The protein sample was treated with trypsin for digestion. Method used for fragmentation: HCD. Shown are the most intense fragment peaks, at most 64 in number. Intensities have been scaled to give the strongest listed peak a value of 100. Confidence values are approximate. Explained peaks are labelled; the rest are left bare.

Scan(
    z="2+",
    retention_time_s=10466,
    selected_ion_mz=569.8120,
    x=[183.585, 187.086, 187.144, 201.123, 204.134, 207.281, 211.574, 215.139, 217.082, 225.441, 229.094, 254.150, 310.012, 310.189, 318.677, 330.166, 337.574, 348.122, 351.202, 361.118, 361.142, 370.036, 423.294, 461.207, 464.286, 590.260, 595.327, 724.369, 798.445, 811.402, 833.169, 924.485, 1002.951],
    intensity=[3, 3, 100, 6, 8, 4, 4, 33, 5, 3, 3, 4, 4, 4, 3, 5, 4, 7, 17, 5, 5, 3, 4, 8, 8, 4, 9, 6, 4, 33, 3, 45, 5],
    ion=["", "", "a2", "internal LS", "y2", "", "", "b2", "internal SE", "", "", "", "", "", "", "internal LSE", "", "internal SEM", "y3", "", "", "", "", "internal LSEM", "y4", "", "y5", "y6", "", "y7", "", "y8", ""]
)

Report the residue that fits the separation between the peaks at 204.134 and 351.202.
The difference is 147.068, which corresponds to phenylalanine (F), residue mass 147.068.

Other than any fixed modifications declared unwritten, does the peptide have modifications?
No modifications to list.

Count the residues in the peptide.
10 residues in total.

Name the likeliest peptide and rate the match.
TLLSEMLFGK, probability 99%

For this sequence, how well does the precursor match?
Calculation gives m/z 569.8125, hence an error of -0.8 ppm.

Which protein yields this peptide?
Phosphate-binding protein, putative (CT1106, Q8KDE6), residues 181 to 190.

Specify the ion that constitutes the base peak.
m/z 187.144, ion a2, the first 2 residues (TL), charge 1+, minus CO.